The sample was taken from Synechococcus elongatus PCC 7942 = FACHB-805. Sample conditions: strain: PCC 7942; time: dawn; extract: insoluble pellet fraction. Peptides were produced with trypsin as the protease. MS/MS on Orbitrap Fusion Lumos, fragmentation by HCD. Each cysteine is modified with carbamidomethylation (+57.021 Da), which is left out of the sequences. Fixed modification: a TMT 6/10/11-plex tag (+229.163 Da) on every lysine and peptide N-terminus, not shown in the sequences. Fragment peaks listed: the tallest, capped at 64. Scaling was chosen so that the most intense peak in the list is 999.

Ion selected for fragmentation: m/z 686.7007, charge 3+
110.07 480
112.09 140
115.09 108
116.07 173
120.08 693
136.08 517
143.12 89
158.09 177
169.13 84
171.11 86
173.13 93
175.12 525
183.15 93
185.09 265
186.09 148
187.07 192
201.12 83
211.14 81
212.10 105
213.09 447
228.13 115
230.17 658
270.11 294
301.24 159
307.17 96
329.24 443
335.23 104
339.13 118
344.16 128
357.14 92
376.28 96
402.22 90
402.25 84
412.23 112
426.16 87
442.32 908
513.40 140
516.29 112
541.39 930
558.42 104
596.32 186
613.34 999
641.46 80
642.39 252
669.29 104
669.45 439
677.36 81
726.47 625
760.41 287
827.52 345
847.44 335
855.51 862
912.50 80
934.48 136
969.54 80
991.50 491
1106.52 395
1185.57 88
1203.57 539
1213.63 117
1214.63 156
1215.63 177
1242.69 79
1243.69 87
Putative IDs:
* VLVQGEPDGSSFPNGGIR (confident)
Modified residues: only the fixed ones
Formula: C87[13C]4H145N24[15N]O29
Mass error: +2.8 ppm
Share of listed intensity explained: 77%
Residues the ladder does not order: G15-I17
Fragment ions:
| m/z | ion |
|---|---|
| 112.09 | imm(R-NH3) |
| 120.08 | imm(F) |
| 143.12 | int GI-CO |
| 158.09 | y1-NH3 |
| 171.11 | int GI |
| 175.12 | y1 |
| 185.09 | int PD-CO |
| 186.09 | int QG |
| 187.07 | int GE |
| 212.10 | int PN |
| 213.09 | int PD |
| 228.13 | int VQ |
| 230.17 | intact tag |
| 270.11 | int PDG |
| 301.24 | a1 |
| 307.17 | y6 2+ |
| 329.24 | b1 |
| 357.14 | int PDGS |
| 402.25 | y4 |
| 442.32 | b2 |
| 513.40 | a3 |
| 516.29 | y5 |
| 541.39 | b3 |
| 596.32 | y6-NH3 |
| 613.34 | y6 |
| 641.46 | a4 |
| 669.45 | b4 |
| 726.47 | b5 |
| 760.41 | y7 |
| 827.52 | a6 |
| 847.44 | y8 |
| 855.51 | b6 |
| 934.48 | y9 |
| 991.50 | y10 |
| 1106.52 | y11 |
| 1185.57 | y12-H2O |
| 1203.57 | y12 |